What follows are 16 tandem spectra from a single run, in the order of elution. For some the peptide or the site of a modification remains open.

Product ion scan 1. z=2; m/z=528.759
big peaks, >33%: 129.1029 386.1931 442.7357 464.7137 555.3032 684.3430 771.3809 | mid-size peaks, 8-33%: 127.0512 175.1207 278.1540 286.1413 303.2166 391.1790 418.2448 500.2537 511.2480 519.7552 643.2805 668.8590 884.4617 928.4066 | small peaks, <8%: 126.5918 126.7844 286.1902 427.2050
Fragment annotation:
771.3809: y6
442.7357: y7(2+)
386.1931: y6(2+)
555.3032: y4
129.1029: y1-18
684.3430: y5
519.7552: p-18(2+)
303.2166: y2
418.2448: y3
500.2537: y8(2+)
286.1413: b3
884.4617: y7
278.1540: y4(2+)
286.1902: y2-17
Candidates, best first:
* GDISEHDRK (confidence 99%)
Observed mass: 1055.503 Da

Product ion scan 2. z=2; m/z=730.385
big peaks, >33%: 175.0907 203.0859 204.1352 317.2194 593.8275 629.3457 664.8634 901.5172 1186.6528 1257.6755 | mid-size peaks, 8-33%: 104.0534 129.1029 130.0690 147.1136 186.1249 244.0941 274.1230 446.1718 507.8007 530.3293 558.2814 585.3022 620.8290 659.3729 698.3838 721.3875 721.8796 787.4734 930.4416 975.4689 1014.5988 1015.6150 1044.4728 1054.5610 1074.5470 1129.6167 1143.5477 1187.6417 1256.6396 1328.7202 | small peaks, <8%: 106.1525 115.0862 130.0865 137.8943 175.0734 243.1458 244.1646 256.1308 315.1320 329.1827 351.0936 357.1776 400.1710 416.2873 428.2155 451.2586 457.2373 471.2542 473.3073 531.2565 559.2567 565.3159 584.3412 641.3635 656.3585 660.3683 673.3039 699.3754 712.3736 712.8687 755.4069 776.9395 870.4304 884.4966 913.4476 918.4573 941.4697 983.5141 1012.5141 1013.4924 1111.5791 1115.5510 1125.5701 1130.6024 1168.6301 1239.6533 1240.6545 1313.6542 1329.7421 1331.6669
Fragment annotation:
629.3457: y13(2+)
204.1352: y2
203.0859: b2
664.8634: y14(2+)
175.0907: a2
1257.6755: y13
901.5172: y9
317.2194: y3
1186.6528: y12
593.8275: y12(2+)
1014.5988: y10
659.3729: y7
1143.5477: b12
787.4734: y8
147.1136: y1
129.1029: y1-18
530.3293: y6
104.0534: imm M
274.1230: b3
1256.6396: b13
721.8796: p-17(2+)
446.1718: b5
186.1249: y2-18
721.3875: p-18(2+)
1129.6167: y11
930.4416: b9
507.8007: y10(2+)
1044.4728: b11
620.8290: y13-17(2+)
1328.7202: y14
244.0941: AGD internal
565.3159: y11(2+)
559.2567: b6
130.0865: y1-17
357.1776: AGDL internal
315.1320: AAGD internal
1240.6545: y13-17
471.2542: DLNK internal
1168.6301: y12-18
656.3585: y14-17(2+)
1115.5510: a12
1313.6542: b14
416.2873: y4
641.3635: y7-18
451.2586: y9(2+)
884.4966: y9-17
473.3073: y5
673.3039: b7
243.1458: NK internal
Candidates, best first:
* MAAGDLNKEGGVLGK (confidence 75%)
Observed mass: 1458.755 Da

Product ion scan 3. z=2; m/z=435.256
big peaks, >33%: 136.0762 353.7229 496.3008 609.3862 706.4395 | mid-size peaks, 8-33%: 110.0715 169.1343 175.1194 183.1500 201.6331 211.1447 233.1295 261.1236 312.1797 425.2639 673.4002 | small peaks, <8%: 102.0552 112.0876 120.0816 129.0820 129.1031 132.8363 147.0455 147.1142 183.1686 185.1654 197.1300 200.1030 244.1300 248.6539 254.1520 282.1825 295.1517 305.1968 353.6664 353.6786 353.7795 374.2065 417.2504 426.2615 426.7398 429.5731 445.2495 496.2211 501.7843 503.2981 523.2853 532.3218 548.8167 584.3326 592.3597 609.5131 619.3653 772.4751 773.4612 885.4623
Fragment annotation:
353.7229: y6(2+)
496.3008: y4
609.3862: y5
136.0762: imm Y
706.4395: y6
183.1500: PL-28 internal
175.1194: y1
425.2639: y3
233.1295: a2
211.1447: PL internal
261.1236: b2
312.1797: y2
110.0715: imm H
426.7398: p-17(2+)
305.1968: y5(2+)
282.1825: PLA internal
445.2495: b4
417.2504: a4
112.0876: imm R-17
295.1517: y2-17
374.2065: b3
592.3597: y5-17
248.6539: y4(2+)
Candidates, best first:
* YPLAIHR (confidence 99%)
Observed mass: 868.497 Da

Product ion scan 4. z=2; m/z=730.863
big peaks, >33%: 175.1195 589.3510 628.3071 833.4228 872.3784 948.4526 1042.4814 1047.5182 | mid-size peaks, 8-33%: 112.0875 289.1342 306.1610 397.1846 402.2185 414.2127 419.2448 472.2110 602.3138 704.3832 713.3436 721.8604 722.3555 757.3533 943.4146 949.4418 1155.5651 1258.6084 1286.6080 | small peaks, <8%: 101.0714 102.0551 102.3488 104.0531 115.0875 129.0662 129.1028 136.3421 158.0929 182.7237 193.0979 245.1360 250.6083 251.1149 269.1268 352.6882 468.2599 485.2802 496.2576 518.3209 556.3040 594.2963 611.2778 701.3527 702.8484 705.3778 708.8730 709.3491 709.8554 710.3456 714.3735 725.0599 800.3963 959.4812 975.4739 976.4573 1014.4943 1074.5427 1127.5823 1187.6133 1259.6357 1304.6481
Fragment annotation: nothing assigned
Candidates, best first: none found
Observed mass: 1459.711 Da

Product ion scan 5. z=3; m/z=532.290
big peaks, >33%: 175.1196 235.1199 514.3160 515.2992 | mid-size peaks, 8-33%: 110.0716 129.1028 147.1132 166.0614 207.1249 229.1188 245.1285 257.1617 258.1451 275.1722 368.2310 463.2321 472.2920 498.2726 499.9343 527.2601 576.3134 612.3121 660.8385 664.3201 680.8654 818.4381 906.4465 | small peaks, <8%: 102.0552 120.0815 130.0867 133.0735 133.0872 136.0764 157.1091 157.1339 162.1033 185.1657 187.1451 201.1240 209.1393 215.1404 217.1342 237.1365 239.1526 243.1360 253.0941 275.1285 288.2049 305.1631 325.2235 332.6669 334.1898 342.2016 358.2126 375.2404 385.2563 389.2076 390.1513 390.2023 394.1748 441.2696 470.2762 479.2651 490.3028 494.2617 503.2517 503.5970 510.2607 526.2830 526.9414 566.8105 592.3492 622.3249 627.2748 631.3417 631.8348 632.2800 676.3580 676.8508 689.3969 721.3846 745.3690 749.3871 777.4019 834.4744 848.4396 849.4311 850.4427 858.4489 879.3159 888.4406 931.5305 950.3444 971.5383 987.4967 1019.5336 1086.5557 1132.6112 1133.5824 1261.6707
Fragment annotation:
235.1199: b2
110.0716: imm H
499.9343: y12(3+)
129.1028: y1-18
258.1451: y2-17
527.2601: y4
680.8654: y11(2+)
664.3201: y5
275.1722: y2
257.1617: y2-18
576.3134: b5
660.8385: b11(2+)
207.1249: a2
463.2321: b4
906.4465: y7
818.4381: b7
147.1132: y1
777.4019: y6
1019.5336: y8
130.0867: y1-17
631.3417: y10(2+)
622.3249: y10-18(2+)
689.3969: b6
749.3871: y12(2+)
332.6669: y5(2+)
102.0552: imm E
334.1898: b3
342.2016: VEI internal
931.5305: b8
389.2076: y6(2+)
390.1513: HHD internal
1132.6112: y9
510.2607: y8(2+)
479.2651: HVEI internal
1261.6707: y10
566.8105: y9(2+)
390.2023: y3
526.2830: p-18(3+)
888.4406: y7-18
Candidates, best first:
* PHVEIIELHHDQK (confidence 90%)
Observed mass: 1593.848 Da

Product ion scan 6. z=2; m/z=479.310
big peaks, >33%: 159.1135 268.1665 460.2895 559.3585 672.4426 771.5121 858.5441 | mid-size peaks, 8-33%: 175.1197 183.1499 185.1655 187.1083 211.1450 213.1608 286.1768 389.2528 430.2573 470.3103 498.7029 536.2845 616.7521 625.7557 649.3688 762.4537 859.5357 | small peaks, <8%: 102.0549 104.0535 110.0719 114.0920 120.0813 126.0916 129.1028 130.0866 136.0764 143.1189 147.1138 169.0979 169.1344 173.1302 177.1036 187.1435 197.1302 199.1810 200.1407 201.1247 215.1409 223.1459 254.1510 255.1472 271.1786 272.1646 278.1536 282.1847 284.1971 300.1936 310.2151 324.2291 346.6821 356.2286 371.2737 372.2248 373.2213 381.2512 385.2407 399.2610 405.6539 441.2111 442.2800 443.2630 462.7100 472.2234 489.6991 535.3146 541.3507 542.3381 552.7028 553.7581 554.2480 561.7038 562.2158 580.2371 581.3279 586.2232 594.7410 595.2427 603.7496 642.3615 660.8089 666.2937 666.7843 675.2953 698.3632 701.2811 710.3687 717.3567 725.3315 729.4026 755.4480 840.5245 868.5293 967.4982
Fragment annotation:
559.3585: y5
672.4426: y6
159.1135: a2
771.5121: y7
460.2895: y4
858.5441: y8
268.1665: b3-18
187.1083: b2
185.1655: VI-28 internal
213.1608: VI internal
286.1768: b3
175.1197: y1
389.2528: y3
399.2610: b4
169.0979: b2-18
197.1302: TI-18 internal
300.1936: SVI internal
381.2512: b4-18
372.2248: y3-17
215.1409: TI internal
271.1786: y2-17
443.2630: y4-17
442.2800: y4-18
187.1435: TI-28 internal
282.1847: SVI-18 internal
541.3507: y5-18
284.1971: IVA internal
Candidates, best first:
* VSVIVATIR (confidence 99%)
Observed mass: 956.605 Da

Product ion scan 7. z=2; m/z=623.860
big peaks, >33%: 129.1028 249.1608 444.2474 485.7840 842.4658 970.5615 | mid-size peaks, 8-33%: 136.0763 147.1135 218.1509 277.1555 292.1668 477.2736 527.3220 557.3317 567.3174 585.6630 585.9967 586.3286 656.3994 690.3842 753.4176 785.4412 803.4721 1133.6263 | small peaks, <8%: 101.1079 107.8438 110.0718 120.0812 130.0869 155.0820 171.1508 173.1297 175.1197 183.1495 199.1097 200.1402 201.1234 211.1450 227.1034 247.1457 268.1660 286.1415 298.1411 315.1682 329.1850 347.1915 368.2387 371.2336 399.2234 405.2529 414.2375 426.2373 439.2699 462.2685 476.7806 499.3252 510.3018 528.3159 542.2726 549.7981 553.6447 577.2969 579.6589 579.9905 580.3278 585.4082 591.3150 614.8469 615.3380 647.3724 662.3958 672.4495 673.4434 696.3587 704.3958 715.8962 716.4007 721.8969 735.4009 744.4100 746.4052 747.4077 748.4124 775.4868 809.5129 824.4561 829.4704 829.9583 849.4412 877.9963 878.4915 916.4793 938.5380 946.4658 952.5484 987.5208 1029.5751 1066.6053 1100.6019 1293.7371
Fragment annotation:
842.4658: y8
129.1028: y1-18
485.7840: y9(2+)
444.2474: y4
970.5615: y9
249.1608: a2
218.1509: y2
567.3174: y10(2+)
136.0763: imm Y
292.1668: YK internal
557.3317: y5
147.1135: y1
656.3994: y6
803.4721: b7
690.3842: b6
277.1555: b2
785.4412: y7
1133.6263: y10
477.2736: y9-17(2+)
298.1411: PEA internal
824.4561: y8-18
286.1415: GEV internal
130.0869: y1-17
227.1034: PE internal
1029.5751: b9
399.2234: GEVL internal
591.3150: b5
426.2373: y4-18
201.1234: y2-17
405.2529: b3
462.2685: b4
414.2375: KGEV internal
200.1402: y2-18
1100.6019: b10
315.1682: KGE internal
211.1450: LP internal
614.8469: p-18(2+)
952.5484: y9-18
101.1079: imm K
347.1915: y3
329.1850: y3-18
476.7806: y9-18(2+)
199.1097: PE-28 internal
183.1495: LP-28 internal
Candidates, best first:
* IYKGEVLPEAK (confidence 99%)
Observed mass: 1245.705 Da

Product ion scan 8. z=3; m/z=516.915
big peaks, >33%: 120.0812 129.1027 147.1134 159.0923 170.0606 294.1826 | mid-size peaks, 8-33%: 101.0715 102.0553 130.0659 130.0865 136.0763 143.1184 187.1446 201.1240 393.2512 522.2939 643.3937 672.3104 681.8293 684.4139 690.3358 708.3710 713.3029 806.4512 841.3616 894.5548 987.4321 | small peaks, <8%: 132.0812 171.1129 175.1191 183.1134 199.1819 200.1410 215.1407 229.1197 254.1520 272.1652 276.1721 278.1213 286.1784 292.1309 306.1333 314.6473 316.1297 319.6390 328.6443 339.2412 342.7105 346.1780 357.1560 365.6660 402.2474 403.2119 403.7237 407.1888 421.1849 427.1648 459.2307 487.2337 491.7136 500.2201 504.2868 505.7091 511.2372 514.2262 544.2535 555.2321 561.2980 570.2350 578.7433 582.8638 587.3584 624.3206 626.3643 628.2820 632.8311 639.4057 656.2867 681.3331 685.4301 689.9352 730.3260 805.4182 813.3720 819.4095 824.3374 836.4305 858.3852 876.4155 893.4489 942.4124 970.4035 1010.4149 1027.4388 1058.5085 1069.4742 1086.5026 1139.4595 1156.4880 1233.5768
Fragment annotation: nothing assigned
Candidates, best first: unassigned
Observed mass: 1547.723 Da

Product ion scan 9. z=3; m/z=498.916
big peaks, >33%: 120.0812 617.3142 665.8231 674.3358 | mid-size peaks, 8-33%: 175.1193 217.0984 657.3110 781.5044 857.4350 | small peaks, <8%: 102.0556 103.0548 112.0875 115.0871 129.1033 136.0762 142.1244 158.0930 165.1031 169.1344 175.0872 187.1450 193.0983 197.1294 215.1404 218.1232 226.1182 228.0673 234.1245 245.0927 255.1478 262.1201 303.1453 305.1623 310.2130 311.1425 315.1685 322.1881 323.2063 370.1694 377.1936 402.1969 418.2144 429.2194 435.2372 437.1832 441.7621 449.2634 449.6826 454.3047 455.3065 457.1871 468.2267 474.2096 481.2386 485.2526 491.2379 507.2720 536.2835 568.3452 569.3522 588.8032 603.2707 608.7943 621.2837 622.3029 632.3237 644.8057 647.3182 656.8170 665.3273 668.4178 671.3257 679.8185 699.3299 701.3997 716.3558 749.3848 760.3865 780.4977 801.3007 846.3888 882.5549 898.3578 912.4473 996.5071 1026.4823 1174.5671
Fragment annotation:
120.0812: imm F
617.3142: y9(2+)
674.3358: y10(2+)
665.8231: y10-17(2+)
857.4350: y6
175.1193: y1
588.8032: y8(2+)
136.0762: imm Y
507.2720: y7(2+)
262.1201: b2
632.3237: y4
245.0927: b2-17
485.2526: y3
322.1881: y2
158.0930: y1-17
429.2194: y6(2+)
305.1623: y2-17
377.1936: GYR internal
760.3865: y5
234.1245: a2
996.5071: y7-17
491.2379: NGYR internal
112.0875: imm R-17
621.2837: b5-17
311.1425: b5-17(2+)
608.7943: y9-17(2+)
846.3888: b7-17
226.1182: PQ internal
468.2267: y3-17
Candidates, best first:
* FNGYRPQFYFR (confidence 99%)
Observed mass: 1493.726 Da

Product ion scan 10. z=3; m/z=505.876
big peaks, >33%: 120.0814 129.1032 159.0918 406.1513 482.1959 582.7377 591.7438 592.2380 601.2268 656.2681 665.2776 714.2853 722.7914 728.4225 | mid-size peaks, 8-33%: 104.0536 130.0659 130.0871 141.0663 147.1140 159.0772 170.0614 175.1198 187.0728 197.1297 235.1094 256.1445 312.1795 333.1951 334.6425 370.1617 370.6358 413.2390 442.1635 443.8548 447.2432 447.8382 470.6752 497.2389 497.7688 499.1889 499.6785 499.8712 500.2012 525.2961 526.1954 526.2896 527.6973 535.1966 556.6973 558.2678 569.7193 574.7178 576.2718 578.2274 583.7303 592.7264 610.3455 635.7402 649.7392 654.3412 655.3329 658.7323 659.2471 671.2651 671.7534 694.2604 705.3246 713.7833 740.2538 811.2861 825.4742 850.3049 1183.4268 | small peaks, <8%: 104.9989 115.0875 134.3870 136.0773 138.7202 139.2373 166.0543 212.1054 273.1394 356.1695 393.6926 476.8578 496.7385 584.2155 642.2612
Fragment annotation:
591.7438: y9(2+)
120.0814: imm F
722.7914: y11(2+)
665.2776: y10(2+)
159.0918: imm W
582.7377: y9-18(2+)
482.1959: y11(3+)
656.2681: y10-18(2+)
129.1032: y1-18
714.2853: y11-17(2+)
713.7833: y11-18(2+)
130.0871: y1-17
443.8548: y10(3+)
147.1140: y1
187.0728: b2
333.1951: y2
500.2012: p-17(3+)
159.0772: a2
1183.4268: b10
499.8712: p-18(3+)
558.2678: y4-18
447.2432: y3
576.2718: y4
705.3246: y5
811.2861: b7
212.1054: PN internal
Candidates, best first:
* ADFPNLDEENWK plus a calcium ion in place of two protons (+37.947 Da), site not determined (confidence 90%)
Observed mass: 1514.606 Da

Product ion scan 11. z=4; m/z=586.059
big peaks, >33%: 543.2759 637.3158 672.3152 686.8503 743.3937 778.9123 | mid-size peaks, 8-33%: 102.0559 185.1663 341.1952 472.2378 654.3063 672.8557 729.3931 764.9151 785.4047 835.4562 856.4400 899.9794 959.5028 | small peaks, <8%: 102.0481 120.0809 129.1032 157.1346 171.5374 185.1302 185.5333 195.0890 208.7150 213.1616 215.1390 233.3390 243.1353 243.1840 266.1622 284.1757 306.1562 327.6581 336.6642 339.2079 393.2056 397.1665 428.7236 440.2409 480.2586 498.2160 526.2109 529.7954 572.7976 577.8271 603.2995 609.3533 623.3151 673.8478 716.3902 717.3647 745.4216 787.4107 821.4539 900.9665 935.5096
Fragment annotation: nothing assigned
Candidates, best first: no peptide assigned
Observed mass: 2340.207 Da

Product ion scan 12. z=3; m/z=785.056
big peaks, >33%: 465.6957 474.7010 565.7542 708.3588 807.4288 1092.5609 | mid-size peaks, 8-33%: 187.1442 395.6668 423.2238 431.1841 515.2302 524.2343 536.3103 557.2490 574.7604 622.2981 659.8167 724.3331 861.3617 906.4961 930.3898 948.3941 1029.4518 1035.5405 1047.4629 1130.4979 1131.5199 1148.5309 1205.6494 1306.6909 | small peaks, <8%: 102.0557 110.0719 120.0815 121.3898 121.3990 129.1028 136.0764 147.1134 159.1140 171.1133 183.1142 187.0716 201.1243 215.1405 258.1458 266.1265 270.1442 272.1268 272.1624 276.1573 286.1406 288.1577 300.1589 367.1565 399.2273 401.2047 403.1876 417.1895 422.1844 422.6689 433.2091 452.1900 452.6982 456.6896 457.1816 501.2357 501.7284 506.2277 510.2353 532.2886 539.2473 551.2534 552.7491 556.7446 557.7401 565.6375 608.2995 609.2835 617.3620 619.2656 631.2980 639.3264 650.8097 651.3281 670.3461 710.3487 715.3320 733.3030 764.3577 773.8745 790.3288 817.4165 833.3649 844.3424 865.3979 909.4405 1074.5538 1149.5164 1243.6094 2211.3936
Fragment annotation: nothing assigned
Candidates, best first: not identified
Observed mass: 2352.146 Da

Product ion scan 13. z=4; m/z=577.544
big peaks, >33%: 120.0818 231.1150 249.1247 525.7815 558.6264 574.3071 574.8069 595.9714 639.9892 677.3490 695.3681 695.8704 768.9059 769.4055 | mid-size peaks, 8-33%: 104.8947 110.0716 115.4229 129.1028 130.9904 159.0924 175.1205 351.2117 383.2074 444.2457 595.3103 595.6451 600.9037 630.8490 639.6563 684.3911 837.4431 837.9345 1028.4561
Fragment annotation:
574.8069: y9(2+) isotope
574.3071: y9(2+)
769.4055: y12(2+) isotope
768.9059: y12(2+)
558.6264: y13(3+)
639.9892: y15(3+) isotope
120.0818: imm F
677.3490: y16(3+)
695.8704: y11(2+) isotope
695.3681: y11(2+)
525.7815: y8(2+)
249.1247: a2
383.2074: y9(3+)
175.1205: y1
837.4431: y13(2+)
630.8490: y10(2+)
639.6563: y15(3+)
1028.4561: b8-18
444.2457: y7(2+)
159.0924: imm W
351.2117: y6(2+)
110.0716: imm H
Candidates, best first:
* EFLDQHFELPYWGELARR isolated at M+1 (confidence 99%)
Observed mass: 2306.147 Da (M+1 peak)

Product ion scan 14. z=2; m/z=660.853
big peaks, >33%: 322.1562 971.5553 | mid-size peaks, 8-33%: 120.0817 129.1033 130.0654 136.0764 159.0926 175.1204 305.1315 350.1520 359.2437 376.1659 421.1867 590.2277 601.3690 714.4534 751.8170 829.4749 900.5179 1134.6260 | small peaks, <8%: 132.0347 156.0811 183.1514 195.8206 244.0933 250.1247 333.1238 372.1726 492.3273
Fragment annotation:
971.5553: y9
322.1562: a2
1134.6260: y10
159.0926: imm W
601.3690: y5
900.5179: y8
714.4534: y6
829.4749: y7
350.1520: b2
136.0764: imm Y
421.1867: b3
175.1204: y1
359.2437: y3
Candidates, best first:
* WYAADIIEAIR (confidence 99%)
Observed mass: 1319.691 Da

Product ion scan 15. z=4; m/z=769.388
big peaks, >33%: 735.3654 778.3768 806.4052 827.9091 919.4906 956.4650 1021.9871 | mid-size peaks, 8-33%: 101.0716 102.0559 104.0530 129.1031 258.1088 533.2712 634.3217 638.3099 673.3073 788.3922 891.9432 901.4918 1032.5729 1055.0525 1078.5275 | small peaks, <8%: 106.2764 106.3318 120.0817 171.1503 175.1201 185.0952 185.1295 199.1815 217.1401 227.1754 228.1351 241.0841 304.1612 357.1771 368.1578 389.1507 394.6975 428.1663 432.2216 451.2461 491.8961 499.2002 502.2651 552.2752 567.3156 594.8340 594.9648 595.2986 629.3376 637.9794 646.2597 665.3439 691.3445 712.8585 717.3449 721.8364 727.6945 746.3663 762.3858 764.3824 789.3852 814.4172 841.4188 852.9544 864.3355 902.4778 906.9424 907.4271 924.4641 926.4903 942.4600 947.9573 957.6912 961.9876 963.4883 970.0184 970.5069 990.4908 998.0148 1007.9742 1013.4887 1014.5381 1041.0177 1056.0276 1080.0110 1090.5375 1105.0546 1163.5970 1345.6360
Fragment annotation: nothing assigned
Candidates, best first: not identified
Observed mass: 3073.523 Da

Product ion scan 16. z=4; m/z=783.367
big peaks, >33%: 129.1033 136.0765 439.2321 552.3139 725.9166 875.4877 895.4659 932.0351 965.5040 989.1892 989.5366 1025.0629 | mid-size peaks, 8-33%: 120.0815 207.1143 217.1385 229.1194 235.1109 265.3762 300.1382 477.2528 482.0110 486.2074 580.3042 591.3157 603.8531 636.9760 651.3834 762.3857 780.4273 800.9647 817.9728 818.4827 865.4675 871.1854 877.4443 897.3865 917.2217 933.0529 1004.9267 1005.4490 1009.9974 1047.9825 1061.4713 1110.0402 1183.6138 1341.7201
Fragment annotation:
136.0765: imm Y
552.3139: y4
895.4659: y7
439.2321: y3
120.0815: imm F
651.3834: y5
780.4273: y6
1004.9267: b17(2+)
1061.4713: b18(2+)
897.3865: b7
1341.7201: y11
877.4443: y7-18
Candidates, best first:
* DTDRDFFM[Oxidation]SAEEAKEYGIIDEVLTYR isolated at M+1 (confidence 90%)
Observed mass: 3129.439 Da (M+1 peak)

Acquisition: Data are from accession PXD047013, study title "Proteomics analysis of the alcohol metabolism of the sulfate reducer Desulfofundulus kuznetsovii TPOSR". In terms of species, the sample is from Desulfofundulus sp. TPOSR. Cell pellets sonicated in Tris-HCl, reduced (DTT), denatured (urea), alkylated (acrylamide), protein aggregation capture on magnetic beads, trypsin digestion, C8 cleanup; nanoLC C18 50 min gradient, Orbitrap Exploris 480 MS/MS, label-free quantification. The sample: strain: TPOSR (DSM 110707); genome: GCF_011393055.1; material: cells; treatment: lactate (20 mM) as electron donor; time: mid-exponential phase. Digestion was done with trypsin. Instrument: Orbitrap Exploris 480; fragmentation: HCD.